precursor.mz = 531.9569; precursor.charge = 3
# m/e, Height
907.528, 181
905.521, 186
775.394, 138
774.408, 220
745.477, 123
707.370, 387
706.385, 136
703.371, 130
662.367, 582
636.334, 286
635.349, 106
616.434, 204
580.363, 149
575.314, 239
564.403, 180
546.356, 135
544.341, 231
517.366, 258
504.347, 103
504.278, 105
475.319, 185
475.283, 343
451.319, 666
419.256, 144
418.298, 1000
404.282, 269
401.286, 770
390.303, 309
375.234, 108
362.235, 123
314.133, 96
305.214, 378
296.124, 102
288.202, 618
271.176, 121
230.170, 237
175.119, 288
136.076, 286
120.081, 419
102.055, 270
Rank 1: (+304.21)-GLC(+57.02)AIAQAESLR with an M+1 precursor
Estimated confidence: long shot
Other contenders: (+304.21)-GLC(+57.02)AIAQ(+0.98)AESLR [long shot]
Observed mass: 1592.849 Da (M+1 peak)
Annotation, assuming the first:
102.055: immonium E
175.119: y1+
271.176: y2-NH3+
288.202: y2+
305.214: cleaved tag
362.235: b1+
375.234: y3+
475.319: b2+
504.278: y4+
575.314: y5+
635.349: b3+
703.371: y6+
706.385: b4+
774.408: y7+

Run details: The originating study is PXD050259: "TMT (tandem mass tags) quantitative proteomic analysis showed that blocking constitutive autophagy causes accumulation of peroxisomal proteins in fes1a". The sample originates from Arabidopsis thaliana. Sample conditions: material: seedlings; medium: MS solid medium. Enzymatic digestion was performed using trypsin. The spectra come from Q Exactive HF, and fragmentation was by HCD.